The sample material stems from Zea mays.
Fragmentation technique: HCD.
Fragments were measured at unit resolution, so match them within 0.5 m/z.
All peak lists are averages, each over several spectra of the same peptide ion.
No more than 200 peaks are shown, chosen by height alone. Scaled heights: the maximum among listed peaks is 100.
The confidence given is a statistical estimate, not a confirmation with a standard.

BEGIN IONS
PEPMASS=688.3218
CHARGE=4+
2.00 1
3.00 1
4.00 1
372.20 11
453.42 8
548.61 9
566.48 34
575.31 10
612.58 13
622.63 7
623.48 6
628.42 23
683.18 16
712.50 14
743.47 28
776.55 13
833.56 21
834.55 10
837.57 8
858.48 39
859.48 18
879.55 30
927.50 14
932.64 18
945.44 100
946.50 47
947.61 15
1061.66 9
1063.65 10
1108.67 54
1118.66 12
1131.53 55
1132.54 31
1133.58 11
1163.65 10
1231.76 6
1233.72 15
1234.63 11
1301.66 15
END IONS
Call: SGEDGEVNANHLLLGIWSDDESAGHK - very likely
Modified residues: none
Elemental formula: C116H176N34O44
Cleavages seen: 8 of 25
Residues the ladder does not order: S1-E6, V7-L12, G15-I16, E21-K26
Identified fragments: 945.44 y9 | 1131.53 y10 | 946.50 y9 iso1 | 858.48 y8 | 566.48 y10^2 | 1132.54 y10 iso1 | 743.47 y7 | 628.42 y6 | 1301.66 y12 | 927.50 y9-18 | 612.58 b12^2 | 372.20 y7^2 or b4-17 | 575.31 b6